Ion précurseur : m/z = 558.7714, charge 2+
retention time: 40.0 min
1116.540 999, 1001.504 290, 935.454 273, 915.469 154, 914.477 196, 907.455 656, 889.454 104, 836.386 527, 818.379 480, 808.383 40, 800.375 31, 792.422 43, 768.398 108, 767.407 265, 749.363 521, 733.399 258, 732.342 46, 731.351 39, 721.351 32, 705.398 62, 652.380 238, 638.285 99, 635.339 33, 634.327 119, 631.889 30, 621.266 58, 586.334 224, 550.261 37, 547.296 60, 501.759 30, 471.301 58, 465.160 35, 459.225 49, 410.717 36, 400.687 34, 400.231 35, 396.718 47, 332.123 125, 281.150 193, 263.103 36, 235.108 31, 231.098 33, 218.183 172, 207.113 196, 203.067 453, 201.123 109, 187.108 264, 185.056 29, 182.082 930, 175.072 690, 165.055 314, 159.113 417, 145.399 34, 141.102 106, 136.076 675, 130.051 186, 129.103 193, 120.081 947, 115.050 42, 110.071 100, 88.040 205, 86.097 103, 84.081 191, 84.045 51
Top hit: DSFDRKSVY (confidence 0.99)
PTMs: none
Monoisotopic mass: 1115.5247 Da
Bonds covered: 8 of 8
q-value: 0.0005
Species: Homo sapiens
Neutral mass: 1115.528 Da
Order not shown by the fragments: none
What each peak is:
* 84.081 = imm(K-17)
* 88.040 = a1
* 120.081 = imm(F)
* 136.076 = imm(Y)
* 159.113 = int(SV-28)
* 175.072 = a2
* 182.082 = y1
* 185.056 = b2-18
* 187.108 = int(SV)
* 203.067 = b2
* 207.113 = int(SF-28)
* 235.108 = int(SF)
* 263.103 = int(FD)
* 281.150 = y2
* 332.123 = b3-18
* 400.231 = int(DRK)
* 459.225 = b8-18^2
* 465.160 = b4
* 550.261 = prec-17^2
* 621.266 = b5
* 652.380 = y5
* 731.351 = b6-18
* 732.342 = b6-17
* 749.363 = b6
* 767.407 = y6
* 818.379 = b7-18
* 836.386 = b7
* 914.477 = y7
* 935.454 = b8
* 1001.504 = y8
* 1116.540 = prec

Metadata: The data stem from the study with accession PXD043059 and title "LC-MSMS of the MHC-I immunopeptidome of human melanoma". Sample source (organism): Homo sapiens. Recorded for this sample: extract: MHC class I immunoprecipitated peptides. The peptides were measured without protease digestion. The experiment used orbitrap as its mass spectrometer.